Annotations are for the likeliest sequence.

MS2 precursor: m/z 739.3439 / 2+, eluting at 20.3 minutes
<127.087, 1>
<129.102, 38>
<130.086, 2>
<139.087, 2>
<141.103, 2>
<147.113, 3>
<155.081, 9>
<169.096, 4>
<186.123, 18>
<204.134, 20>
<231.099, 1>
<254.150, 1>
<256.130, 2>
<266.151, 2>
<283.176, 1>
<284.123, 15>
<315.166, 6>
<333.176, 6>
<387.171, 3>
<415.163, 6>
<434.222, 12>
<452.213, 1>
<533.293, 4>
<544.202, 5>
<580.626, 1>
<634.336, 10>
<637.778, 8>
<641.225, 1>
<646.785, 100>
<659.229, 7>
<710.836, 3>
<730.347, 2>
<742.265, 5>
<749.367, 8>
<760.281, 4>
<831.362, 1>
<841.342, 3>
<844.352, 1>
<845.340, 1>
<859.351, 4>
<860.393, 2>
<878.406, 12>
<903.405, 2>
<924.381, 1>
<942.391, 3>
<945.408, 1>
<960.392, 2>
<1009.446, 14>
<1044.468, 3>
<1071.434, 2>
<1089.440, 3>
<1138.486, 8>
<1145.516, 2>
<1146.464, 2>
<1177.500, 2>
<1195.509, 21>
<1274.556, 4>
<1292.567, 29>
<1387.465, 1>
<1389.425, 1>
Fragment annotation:
127.087,internal PG-28
129.102,y1-18
130.086,y1-17
147.113,y1
155.081,internal PG
169.096,b2-17
186.123,b2
204.134,y2
231.099,internal TE
266.151,b3-17
283.176,b3
284.123,internal PGE
315.166,y3-18
333.176,y3
415.163,internal PGEM
434.222,y4
452.213,b5-17
533.293,y5
634.336,y6
637.778,b12(2+)
646.785,y12(2+)
659.229,internal PGEMED
710.836,y13(2+)
730.347,precursor-18(2+)
749.367,y7
844.352,b8
860.393,y8-18
878.406,y8
945.408,b9
1009.446,y9
1044.468,b10
1138.486,y10
1145.516,b11
1177.500,y11-18
1195.509,y11
1274.556,b12
1292.567,y12
Call: GKPGEMEDTVTEGK
Est. probability: 99%
Modifications: none | Elemental formula: C60H100N16O25S | Calculated monoisotopic mass: 1476.6766 Da | Precursor neutral mass: 1476.673 Da | Order not fixed by the main ion series: none

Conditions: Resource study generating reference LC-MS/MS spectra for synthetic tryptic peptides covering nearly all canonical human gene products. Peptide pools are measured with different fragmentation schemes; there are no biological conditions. Sample details: run type: standard. Fragmentation used: HCD. These are synthetic peptides, not a digest.